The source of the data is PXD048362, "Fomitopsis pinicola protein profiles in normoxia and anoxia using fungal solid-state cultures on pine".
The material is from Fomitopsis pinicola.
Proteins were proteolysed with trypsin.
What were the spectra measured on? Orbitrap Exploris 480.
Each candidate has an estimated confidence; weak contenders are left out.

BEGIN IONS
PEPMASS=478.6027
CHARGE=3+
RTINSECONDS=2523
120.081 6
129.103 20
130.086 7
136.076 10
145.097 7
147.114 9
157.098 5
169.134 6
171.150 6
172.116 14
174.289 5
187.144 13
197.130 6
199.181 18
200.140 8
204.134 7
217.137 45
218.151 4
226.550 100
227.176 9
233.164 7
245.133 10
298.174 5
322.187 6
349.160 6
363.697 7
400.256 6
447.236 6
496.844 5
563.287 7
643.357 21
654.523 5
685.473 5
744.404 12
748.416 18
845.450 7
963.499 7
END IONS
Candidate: MIIINTPHNPVGK
Certainty: very strong
Modified residues: none | Formula: C64H108N18O17S | Monoisotopic mass: 1432.7861 Da | Matched intensity: 35% | Protein match: Aminotransferase class I/classII large domain-containing protein (FOMPIDRAFT_156336, S8FWZ3) | Location: 208-220 | Order taken from the database: M1-I2, N5-T6, P7-N9, P10-V11
Fragment matches:
y1 147.114
y2 204.134
y4 400.256
y7 748.416
y9 963.499
b2 245.133
y1-H2O 129.103
y1-NH3 130.086
y12-NH3++ 643.357
a2 217.137
int PHN 349.160